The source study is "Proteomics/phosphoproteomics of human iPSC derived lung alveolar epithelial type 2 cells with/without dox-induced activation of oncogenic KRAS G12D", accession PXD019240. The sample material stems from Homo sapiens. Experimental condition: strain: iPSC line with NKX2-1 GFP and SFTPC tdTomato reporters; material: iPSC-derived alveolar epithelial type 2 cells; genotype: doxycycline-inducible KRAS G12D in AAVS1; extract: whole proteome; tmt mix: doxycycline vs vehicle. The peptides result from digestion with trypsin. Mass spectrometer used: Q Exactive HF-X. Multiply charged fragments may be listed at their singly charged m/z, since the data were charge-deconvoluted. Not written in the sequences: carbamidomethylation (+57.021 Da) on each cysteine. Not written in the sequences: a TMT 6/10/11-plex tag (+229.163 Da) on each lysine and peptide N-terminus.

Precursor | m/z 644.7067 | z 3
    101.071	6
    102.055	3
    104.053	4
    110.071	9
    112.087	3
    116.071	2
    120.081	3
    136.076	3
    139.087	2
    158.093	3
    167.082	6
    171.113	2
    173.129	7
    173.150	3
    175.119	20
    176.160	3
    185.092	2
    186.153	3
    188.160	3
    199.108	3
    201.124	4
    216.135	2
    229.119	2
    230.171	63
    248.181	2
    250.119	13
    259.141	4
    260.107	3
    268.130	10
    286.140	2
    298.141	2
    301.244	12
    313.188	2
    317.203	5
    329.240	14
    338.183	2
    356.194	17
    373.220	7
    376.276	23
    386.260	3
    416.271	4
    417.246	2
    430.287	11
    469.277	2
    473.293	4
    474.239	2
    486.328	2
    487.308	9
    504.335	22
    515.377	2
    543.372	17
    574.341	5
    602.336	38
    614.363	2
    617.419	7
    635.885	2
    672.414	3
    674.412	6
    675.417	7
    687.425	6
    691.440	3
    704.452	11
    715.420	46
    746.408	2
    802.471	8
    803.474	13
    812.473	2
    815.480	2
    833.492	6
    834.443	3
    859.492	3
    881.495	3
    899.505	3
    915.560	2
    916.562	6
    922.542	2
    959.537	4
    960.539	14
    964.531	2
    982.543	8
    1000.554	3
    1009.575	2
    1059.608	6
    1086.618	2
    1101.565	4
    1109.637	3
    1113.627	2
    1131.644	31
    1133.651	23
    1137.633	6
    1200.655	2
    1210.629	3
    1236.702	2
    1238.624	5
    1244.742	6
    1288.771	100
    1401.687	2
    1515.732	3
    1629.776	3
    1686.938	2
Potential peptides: {"SVGELPSTVESLQK": "confident, 99%"}
Elemental formula: C79[13C]8H148N18[15N]2O28
Calculated monoisotopic mass: 1931.0981 Da
Precursor error: +0.1 ppm
Taxon: Homo sapiens
Measured neutral mass: 1931.098 Da
Identified fragments: 101.071 is imm(Q) | 102.055 is imm(E) | 230.171 is intact tag | 268.130 is VGE-H2O internal | 286.140 is VGE internal | 317.203 is b1 | 376.276 is y1 | 416.271 is b2 | 417.246 is y5++ | 473.293 is b3 | 486.328 is y2-H2O | 487.308 is y2-NH3 | 504.335 is y2 | 574.341 is a4 | 602.336 is b4 | 617.419 is y3 | 687.425 is y4-NH3 | 704.452 is y4 | 715.420 is b5 | 812.473 is b6 | 815.480 is y5-H2O | 833.492 is y5 | 881.495 is b7-H2O | 899.505 is b7 | 982.543 is b8-H2O | 1000.554 is b8